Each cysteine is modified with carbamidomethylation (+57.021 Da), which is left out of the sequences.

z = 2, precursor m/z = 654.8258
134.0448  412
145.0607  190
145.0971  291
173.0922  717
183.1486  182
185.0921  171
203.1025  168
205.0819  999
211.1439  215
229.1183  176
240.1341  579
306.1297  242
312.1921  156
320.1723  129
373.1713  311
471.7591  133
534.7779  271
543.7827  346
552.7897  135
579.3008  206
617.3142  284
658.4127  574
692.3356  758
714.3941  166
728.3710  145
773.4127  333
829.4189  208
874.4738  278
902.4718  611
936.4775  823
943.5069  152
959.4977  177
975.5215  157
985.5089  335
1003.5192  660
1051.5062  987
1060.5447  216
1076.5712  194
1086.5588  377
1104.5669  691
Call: GSLDYRPLTTAD [99%]
Molecular formula: C56H89N15O21; Cleavages seen: 9 of 11; Protein match: Kinesin-like protein KIF2A (KIF2A, O00139); Observed mass: 1307.637 Da
Identified fragments: y1 134.0448; b2 145.0607; TA-CO internal 145.0971; TA internal 173.0922; PL-CO internal 183.1486; TT-H2O internal 185.0921; TT internal 203.1025; y2 205.0819; PL internal 211.1439; LD internal 229.1183; b3-H2O 240.1341; y3 306.1297; PLT internal 312.1921; YR internal 320.1723; b4 373.1713; b10-H2O++ 543.7827; b10++ 552.7897; b11-H2O++ 579.3008; y6 617.3142; b6 692.3356; y7 773.4127; a8 874.4738; b8 902.4718; y8 936.4775; a9 975.5215; b9-H2O 985.5089; b9 1003.5192; y9 1051.5062; a10 1076.5712; b10-H2O 1086.5588; b10 1104.5669

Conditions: Origin (species): Homo sapiens. Fragmentation method: HCD.